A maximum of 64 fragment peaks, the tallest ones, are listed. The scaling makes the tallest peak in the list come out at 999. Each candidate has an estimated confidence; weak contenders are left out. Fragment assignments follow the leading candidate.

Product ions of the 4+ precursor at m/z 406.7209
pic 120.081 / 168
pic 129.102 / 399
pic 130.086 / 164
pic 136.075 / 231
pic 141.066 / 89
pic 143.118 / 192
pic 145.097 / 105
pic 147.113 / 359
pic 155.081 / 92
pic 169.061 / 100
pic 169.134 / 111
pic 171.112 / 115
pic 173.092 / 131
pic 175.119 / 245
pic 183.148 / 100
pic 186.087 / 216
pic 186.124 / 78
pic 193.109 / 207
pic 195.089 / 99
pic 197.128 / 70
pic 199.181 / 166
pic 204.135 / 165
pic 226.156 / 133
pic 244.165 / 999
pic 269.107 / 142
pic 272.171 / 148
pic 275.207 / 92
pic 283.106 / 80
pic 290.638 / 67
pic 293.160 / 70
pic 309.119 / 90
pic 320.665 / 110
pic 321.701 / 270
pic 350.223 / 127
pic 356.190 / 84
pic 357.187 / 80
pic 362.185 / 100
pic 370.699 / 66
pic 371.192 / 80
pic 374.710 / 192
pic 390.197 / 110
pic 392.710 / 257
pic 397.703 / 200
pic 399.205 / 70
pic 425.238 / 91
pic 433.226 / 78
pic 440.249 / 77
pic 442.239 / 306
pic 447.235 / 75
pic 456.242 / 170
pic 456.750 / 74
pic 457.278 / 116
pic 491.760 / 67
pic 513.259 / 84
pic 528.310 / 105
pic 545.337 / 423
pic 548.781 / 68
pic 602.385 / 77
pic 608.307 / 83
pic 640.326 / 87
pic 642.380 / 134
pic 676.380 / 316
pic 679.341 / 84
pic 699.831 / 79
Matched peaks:
129.10  y1-H2O+
130.09  y1-NH3+
147.11  y1+
195.09  b2+
226.16  y2-H2O+
244.17  y2+
320.67  b6++
356.19  int. AVAN
362.19  b7-H2O++
371.19  b7++
397.70  b8-H2O++
440.25  y4-NH3+
447.24  b9-H2O++
456.24  b9++
457.28  y4+
491.76  b10++
528.31  y5+
548.78  b11++
640.33  b6+
Call: HGAKM[Oxidation]VTAVANANVPK 0.99
PTMs: oxidation on M5
Formula: C69H118N22O21S
Monoisotopic mass: 1622.8563 Da
Precursor mass error: -1.1 ppm
Backbone bonds with an ion: 9 of 15
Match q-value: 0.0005
From protein: Propionyl CoA carboxylase beta subunit (lpg1827, Q5ZUH1)
Protein's organism: Legionella pneumophila
Measured neutral mass: 1622.854 Da
Residues whose order the peaks leave open: H1-G2, A3-V6, A8-V9, N13-V14

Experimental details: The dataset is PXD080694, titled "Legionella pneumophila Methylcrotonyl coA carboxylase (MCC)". Organisms in this study: Legionella pneumophila subsp. pneumophila and Legionella pneumophila subsp. pneumophila str. Philadelphia 1. The sample: strain: Philadelphia 1 (ATCC 33152); extract: StrepXT affinity purification, SDS-PAGE gel band. Enzymatic digestion was performed using trypsin. Acquisition instrument: Orbitrap Exploris 240.